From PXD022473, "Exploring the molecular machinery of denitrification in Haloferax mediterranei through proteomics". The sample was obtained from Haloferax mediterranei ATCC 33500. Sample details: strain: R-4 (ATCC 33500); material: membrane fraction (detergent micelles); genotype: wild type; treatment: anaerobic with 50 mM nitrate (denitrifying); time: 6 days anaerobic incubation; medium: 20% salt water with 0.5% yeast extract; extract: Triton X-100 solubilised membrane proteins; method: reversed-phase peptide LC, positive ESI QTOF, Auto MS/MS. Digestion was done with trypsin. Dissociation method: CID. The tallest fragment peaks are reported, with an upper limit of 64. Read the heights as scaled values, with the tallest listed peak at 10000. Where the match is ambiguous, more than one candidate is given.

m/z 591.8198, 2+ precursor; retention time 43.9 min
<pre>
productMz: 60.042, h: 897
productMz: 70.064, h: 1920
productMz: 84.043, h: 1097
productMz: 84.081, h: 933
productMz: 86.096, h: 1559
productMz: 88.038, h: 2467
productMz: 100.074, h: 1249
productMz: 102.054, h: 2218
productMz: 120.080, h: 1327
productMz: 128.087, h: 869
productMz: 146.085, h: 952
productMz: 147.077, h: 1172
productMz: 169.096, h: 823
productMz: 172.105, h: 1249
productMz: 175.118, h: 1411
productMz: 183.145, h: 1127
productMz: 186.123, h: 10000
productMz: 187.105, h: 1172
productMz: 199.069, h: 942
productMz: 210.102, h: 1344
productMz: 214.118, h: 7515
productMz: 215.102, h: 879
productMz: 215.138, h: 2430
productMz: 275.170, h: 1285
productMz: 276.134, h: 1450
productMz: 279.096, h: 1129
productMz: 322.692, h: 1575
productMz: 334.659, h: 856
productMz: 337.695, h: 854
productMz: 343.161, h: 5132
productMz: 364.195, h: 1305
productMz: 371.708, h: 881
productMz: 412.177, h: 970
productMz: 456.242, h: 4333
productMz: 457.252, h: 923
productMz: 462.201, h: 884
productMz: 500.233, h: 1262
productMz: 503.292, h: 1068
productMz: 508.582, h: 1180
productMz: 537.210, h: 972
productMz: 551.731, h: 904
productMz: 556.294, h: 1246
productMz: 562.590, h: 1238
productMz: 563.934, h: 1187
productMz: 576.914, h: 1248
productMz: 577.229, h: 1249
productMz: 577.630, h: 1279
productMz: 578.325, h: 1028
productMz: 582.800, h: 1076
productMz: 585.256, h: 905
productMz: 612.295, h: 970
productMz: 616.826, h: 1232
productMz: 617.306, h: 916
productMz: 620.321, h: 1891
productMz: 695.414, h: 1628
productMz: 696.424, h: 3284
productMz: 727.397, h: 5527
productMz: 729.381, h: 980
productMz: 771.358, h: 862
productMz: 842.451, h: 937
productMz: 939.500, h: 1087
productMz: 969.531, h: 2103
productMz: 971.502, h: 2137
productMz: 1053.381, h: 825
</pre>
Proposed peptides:
1. NVEIPAEPVSK (confidence 0.75)
Precursor neutral mass: 1181.625 Da
Ion assignments: 186.123 is a2; 214.118 is b2; 727.397 is y7; 343.161 is b3; 456.242 is b4; 102.054 is Imm-E; 969.531 is y9; 70.064 is Imm-P; 86.096 is Imm-L/I; 84.081 is Imm-K-NH3